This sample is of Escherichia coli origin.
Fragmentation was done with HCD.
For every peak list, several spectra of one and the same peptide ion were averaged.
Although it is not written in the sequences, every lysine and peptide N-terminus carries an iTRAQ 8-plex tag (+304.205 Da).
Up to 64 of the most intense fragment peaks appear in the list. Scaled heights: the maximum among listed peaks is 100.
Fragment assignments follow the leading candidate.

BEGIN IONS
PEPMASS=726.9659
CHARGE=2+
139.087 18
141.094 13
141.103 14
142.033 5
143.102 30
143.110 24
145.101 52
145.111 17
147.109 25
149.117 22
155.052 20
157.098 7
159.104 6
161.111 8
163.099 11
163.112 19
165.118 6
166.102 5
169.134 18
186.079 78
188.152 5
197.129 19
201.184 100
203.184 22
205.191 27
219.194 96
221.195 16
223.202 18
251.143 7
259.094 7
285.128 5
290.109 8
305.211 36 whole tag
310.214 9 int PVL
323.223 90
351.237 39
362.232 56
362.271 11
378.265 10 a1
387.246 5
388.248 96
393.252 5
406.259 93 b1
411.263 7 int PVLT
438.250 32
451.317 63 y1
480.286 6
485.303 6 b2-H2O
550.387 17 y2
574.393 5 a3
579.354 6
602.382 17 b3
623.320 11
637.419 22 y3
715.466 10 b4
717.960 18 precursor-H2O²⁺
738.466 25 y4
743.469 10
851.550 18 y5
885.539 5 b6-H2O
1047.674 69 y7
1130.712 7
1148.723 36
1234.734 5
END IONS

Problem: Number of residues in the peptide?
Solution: Peptide length = 8 residues.

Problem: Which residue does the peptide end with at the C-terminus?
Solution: K, lysine.

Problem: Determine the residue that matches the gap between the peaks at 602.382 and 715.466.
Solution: Difference 113.084, in line with leucine or isoleucine (L/I) (residue mass 113.084).

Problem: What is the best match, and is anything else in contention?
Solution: TPVLTSVK
Confidence: firm, 99%

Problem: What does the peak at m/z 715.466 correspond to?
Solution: m/z 715.466, ion b4, the first 4 residues (TPVL), charge 1+.

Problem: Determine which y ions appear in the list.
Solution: y1, y2, y3, y4, y5 and y7.

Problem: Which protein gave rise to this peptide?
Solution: Aspartate aminotransferase (aspC, P00509), residues 43 to 50.

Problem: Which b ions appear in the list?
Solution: b1, b3 and b4.